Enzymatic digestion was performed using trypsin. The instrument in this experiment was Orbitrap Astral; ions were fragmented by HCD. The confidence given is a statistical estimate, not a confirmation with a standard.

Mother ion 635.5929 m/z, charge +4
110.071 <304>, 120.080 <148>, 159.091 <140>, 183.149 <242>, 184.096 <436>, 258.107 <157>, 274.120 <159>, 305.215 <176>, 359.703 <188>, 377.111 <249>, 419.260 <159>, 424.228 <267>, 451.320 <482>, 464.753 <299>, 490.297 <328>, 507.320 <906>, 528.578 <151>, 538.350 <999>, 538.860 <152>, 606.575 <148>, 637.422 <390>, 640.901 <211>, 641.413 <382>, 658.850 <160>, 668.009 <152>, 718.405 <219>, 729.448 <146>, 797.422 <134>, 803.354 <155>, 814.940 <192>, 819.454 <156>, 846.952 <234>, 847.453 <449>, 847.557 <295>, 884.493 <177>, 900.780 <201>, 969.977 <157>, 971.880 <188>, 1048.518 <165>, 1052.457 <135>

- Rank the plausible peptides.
  (tmtpro)-NAK(succ)EVGEAIC(cam)TDPLVSK(tmtpro)
Confidence: 0.90

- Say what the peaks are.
  451.320 [y1]; 538.350 [y2]; 637.422 [y3]; 847.557 [y5]; 797.422 [y12^2+]; 846.952 [y13^2+]; 419.260 [b1]; 490.297 [b2]; 718.405 [b3]; 359.703 [b3^2+]; 847.453 [b4]; 424.228 [b4^2+]; 658.850 [b9^2+]; 464.753 [b5-H2O^2+]; 819.454 [a4]; 258.107 [internal GEA]; 274.120 [internal IC(cam)]; 377.111 [internal C(cam)TD]; 305.215 [cleaved tag]

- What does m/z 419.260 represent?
  What appears at m/z 419.260 is b1, namely the first residue (N), charge 1+.

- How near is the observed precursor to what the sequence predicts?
  With a calculated m/z of 635.5947, the error comes to -2.8 ppm.